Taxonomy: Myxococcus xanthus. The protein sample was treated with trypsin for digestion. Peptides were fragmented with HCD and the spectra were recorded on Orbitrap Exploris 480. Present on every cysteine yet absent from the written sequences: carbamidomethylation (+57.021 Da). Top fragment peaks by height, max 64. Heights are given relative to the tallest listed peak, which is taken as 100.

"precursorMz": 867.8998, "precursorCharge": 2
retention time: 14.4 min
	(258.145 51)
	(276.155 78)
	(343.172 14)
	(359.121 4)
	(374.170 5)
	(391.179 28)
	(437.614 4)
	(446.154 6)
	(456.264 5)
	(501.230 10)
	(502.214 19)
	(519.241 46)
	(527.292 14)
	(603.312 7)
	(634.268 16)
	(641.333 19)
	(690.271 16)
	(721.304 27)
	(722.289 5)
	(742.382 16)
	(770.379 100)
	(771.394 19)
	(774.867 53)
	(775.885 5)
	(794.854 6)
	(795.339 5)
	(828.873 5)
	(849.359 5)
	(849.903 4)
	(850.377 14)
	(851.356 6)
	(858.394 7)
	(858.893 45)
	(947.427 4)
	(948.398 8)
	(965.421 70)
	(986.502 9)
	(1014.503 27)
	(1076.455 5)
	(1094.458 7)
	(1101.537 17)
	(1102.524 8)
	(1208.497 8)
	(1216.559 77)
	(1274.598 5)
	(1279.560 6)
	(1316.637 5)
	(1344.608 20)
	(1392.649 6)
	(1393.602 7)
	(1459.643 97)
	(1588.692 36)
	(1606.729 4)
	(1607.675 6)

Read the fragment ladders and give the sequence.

The precursor ion (m/z 867.8998, charge 2+) has a neutral mass of 1733.785 Da.

y ladder from the C-terminus, baseline water + proton = 19.018:
y2 276.155: +257.137 = tentatively E + K, or R + T, order unknown
y3 391.179: +115.024 = D
y4 519.241: +128.062 = Q
y5 634.268: +115.027 = D
y6 721.304: +87.036 = S
y8 965.421: +244.117 = tentatively F + P, or L/I + M, order unknown
y9 1094.458: +129.037 = E
y10 1208.497: +114.039 = N
Beyond the last y ion, up to the whole peptide (MH+): 526.30 = residues left unassigned

b series, N-terminal end first, starting from the mass of a proton (1.007):
b(n) 343.172: +342.165 = tentatively R + W, order unknown
b(n) 456.264: +113.092 = L/I
b(n) 527.292: +71.028 = A
b(n) 641.333: +114.041 = N
b(n) 770.379: +129.046 = E
b(n) 1014.503: +244.124 = tentatively F + P, or L/I + M, order unknown
b(n) 1101.537: +87.034 = S
b(n) 1216.559: +115.022 = D
b(n) 1344.608: +128.049 = Q
b(n) 1459.643: +115.035 = D
b(n) 1588.692: +129.049 = E
What remains between the final b ion and the whole peptide (MH+, less water)? 128.09 = K

So far the sequence reads [342.165]LANE[244.124]SDQDEK, with masses in place of the unread parts. I and L are not distinguished.

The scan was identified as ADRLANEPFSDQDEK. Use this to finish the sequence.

342.165 Da is ADR, whose residues add up to 342.165.
244.124 Da is PF, whose residues add up to 244.121.
Peptide mass: 1733.786 Da (calculated).

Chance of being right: 99%
Peak assignments:
- b7, 770.379
- b13, 1459.643
- y2, 276.155
- b11, 1216.559
- y8, 965.421
- y13^2, 774.867
- y2-18, 258.145
- y4, 519.241
- p-18^2, 858.893
- b14, 1588.692
- y3, 391.179
- y6, 721.304
- b9, 1014.503
- b12, 1344.608
- y4-17, 502.214
- b6, 641.333
- b10, 1101.537
- internal PFSDQD, 690.271
- y5, 634.268
- a7, 742.382
- b5, 527.292
- b3, 343.172
- y4-18, 501.230
- a9, 986.502
- y10, 1208.497
- y8-17, 948.398
- y9, 1094.458
- y7-17, 851.356
- internal SDQD, 446.154
- y11, 1279.560
- y12, 1392.649
- b14^2, 794.854
- y9-18, 1076.455
- b4, 456.264
- internal EPF, 374.170
- internal DQD, 359.121
- y8-18, 947.427